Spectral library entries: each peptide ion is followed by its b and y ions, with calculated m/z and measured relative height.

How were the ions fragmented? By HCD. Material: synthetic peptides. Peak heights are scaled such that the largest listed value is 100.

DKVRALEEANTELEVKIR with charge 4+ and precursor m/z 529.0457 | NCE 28
175.119 8 y1+
208.653 1 y3++
244.129 9 b2+
250.153 2 b4++
258.187 21 y4++
285.672 2 b5++
288.203 12 y2+
322.708 8 y5++
342.214 12 b6++
343.198 3 b3+
367.880 1 y9+++
379.250 41 y6++
391.559 1 y10+++
406.735 18 b7++
416.298 28 y3+
443.771 7 y7++
452.897 1 b12+++
471.256 18 b8++
494.295 18 y8++
499.299 2 b4+
506.775 16 b9++
515.366 39 y4+
533.606 2 b14+++
551.317 33 y9++
563.796 23 b10++
570.336 3 b5+
586.835 29 y10++
590.995 17 y15+++
614.320 31 b11++
624.018 100 y16+++
644.409 48 y5+
651.357 25 y11++
678.841 41 b12++
683.420 6 b6+
715.878 13 y12++
735.383 10 b13++
757.493 32 y6+
799.905 10 b14++
812.462 6 b7+
849.439 2 b15++
886.536 6 y7+
941.505 3 b8+
987.583 2 y8+
1012.542 4 b9+

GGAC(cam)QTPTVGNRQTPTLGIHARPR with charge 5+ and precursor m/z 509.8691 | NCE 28
115.050 8 b2+
175.119 1 y1+
186.087 8 b3+
272.172 1 y2+
318.688 2 y5++
346.118 9 b4+
373.224 9 y10+++
375.230 1 y6++
403.741 11 y7++
406.907 1 y11+++
460.283 14 y8++
474.177 10 b5+
501.627 1 y13+++
510.807 8 y9++
539.641 6 y14+++
558.648 94 y15+++
559.333 63 y10++
575.224 12 b6+
591.671 72 y16+++
609.857 1 y11++
625.354 50 y17+++
657.705 100 y18+++
664.312 1 b13++
673.886 1 y12++
691.387 4 y19+++
734.073 1 y20+++
773.325 2 b8+

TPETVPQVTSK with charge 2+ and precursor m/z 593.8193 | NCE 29
147.113 5 y1+
199.108 22 b2+
234.145 8 y2+
328.150 17 b3+
330.190 6 y6++
335.193 12 y3+
429.198 15 b4+
434.261 5 y4+
494.769 3 y9++
528.266 11 b5+
543.295 62 y10++
659.372 100 y6+
753.378 2 b7+
758.441 17 y7+
852.446 2 b8+
859.488 30 y8+
988.531 28 y9+

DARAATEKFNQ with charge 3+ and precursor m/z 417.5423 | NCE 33
147.076 53 y1+
172.090 7 b3++
187.071 19 b2+
207.608 8 b4++
243.127 6 b5++
261.119 3 y2+
293.651 6 b6++
343.172 54 b3+
358.172 2 b7++
408.188 3 y3+
414.210 55 b4+
422.220 6 b8++
485.247 100 b5+
495.754 36 b9++
532.778 5 y9++
536.283 13 y4+
552.775 43 b10++
586.294 30 b6+
715.337 87 b7+
843.432 14 b8+

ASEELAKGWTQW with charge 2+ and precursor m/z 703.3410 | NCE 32
159.076 41 b2+
205.097 100 y1+
288.119 26 b3+
333.156 30 y2+
417.162 74 b4+
434.203 14 y3+
486.743 3 b9++
530.246 37 b5+
537.267 4 b10++
601.283 39 b6+
601.296 39 b11++
620.283 3 y4+
677.304 3 y5+
729.378 8 b7+
786.399 29 b8+
805.399 36 y6+
876.436 47 y7+
972.479 24 b9+
989.520 23 y8+
1073.526 12 b10+
1118.563 13 y9+
1201.585 10 b11+
1247.605 4 y10+

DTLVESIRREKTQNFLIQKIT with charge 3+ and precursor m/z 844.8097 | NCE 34
120.066 3 y1+
217.082 26 b2+
233.150 19 y2+
330.166 16 b3+
361.245 22 y3+
429.234 7 b4+
489.303 3 y4+
535.801 2 b9++
558.277 2 b5+
600.323 5 b10++
664.370 5 b11++
714.894 2 b12++
731.917 1 y12++
778.923 6 b13++
835.945 16 b14++
909.479 35 b15++
966.021 95 b16++
1022.563 89 b17++
1070.595 2 b9+
1086.592 100 b18++
1150.640 40 b19++

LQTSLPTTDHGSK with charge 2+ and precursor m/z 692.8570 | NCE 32
147.113 3 y1+
234.145 1 y2+
242.150 36 b2+
291.166 4 y3+
343.198 8 b3+
421.704 5 y8++
428.225 20 y4+
430.230 3 b4+
543.252 5 y5+
572.286 1 y11++
644.300 4 y6+
745.348 5 y7+
842.400 100 y8+
955.484 11 y9+
1042.516 20 y10+
1143.564 49 y11+

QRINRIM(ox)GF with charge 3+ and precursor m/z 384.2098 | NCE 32
166.086 85 y1+
223.108 22 y2+
285.167 7 b2+
334.701 100 b5++
370.143 2 y3+
391.243 31 b6++
398.251 2 b3+
464.761 29 b7++
493.272 28 b8++
511.782 2 y8++
512.294 17 b4+
668.395 2 b5+

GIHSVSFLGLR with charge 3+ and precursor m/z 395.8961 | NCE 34
171.113 6 b2+
175.119 32 y1+
229.658 3 y4++
288.203 5 y2+
308.172 15 b3+
345.224 100 y3+
395.204 11 b4+
458.309 44 y4+
494.272 4 b5+
581.304 9 b6+
605.377 7 y5+
728.373 3 b7+

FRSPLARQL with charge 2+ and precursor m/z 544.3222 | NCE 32
132.102 6 y1+
260.160 7 y2+
304.177 31 b2+
349.221 9 y6++
391.209 19 b3+
392.737 6 y7++
414.746 70 b7++
416.262 6 y3+
470.788 9 y8++
478.775 18 b8++
487.299 15 y4+
600.383 6 y5+
601.346 31 b5+
672.383 37 b6+
697.436 63 y6+
784.468 100 y7+
828.484 3 b7+

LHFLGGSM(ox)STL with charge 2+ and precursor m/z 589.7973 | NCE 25
132.102 45 y1+
233.150 85 y2+
251.150 61 b2+
320.182 20 y3+
356.692 6 b7++
398.219 54 b3+
430.210 41 b8++
467.217 9 y4+
473.726 24 b9++
511.303 41 b4+
524.250 50 b10++
554.249 8 y5+
568.324 14 b5+
625.346 23 b6+
668.292 19 y7+
712.378 30 b7+
781.376 8 y8+
859.413 100 b8+
928.444 59 y9+
946.445 80 b9+
1047.493 44 b10+
1065.503 6 y10+

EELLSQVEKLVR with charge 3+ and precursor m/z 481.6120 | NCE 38
175.119 32 y1+
258.187 2 y4++
259.092 18 b2+
274.187 17 y2+
322.708 2 y5++
372.177 2 b3+
372.242 13 y6++
387.271 33 y3+
436.272 12 y7++
479.788 98 y8++
515.366 57 y4+
536.330 31 y9++
572.293 1 b5+
592.872 5 y10++
644.409 93 y5+
657.393 1 y11++
743.477 100 y6+
871.536 19 y7+
958.568 45 y8+
1071.652 4 y9+

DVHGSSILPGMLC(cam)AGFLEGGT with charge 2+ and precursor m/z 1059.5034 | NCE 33
352.162 13 b3+
363.151 9 y4+
583.247 21 b6+
696.331 29 b7+
809.415 100 b8+
878.431 8 b17++
963.489 11 b10+
1094.530 14 b11+
1207.614 12 b12+
1309.592 15 y13+